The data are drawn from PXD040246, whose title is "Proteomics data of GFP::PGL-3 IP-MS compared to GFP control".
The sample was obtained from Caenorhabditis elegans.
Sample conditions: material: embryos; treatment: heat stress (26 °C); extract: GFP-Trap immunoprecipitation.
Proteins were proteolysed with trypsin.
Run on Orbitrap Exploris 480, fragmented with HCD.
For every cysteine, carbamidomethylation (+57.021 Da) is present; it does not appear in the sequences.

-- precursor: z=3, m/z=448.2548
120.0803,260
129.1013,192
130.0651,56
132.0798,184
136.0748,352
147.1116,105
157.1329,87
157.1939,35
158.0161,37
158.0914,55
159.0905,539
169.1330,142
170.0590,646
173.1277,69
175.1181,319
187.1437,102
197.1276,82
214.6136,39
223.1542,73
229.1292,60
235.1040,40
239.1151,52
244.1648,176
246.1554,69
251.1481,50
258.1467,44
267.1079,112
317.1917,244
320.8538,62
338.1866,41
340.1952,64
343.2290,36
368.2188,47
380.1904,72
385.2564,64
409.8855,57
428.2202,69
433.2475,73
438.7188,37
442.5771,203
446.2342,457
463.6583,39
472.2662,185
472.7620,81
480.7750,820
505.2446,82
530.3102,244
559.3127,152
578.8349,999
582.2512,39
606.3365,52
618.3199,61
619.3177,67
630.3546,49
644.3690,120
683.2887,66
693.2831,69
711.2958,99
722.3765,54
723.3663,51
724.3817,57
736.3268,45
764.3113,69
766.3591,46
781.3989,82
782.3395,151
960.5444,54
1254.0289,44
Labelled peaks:
* 175.1181 = y1 +R
* 385.2564 = y3 +PL
* 368.2188 = y6++ +GHR
* 960.5444 = y8 +PQ
* 480.7750 = y8++
* 320.8538 = y8+++
* 530.3102 = y9++ +V
* 578.8349 = y10++ +P
* 158.0914 = y1-NH3
* 472.2662 = y8-NH3++
* 442.5771 = prec-NH3+++
* 159.0905 = imm W
Best hit: WPVPQGHRPLR, almost certain, 99%
Modified residues: none; Matched intensity: 38%; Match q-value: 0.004; Taxon: Caenorhabditis elegans; Order taken from the database: P4-Q5, G6-R8, P9-L10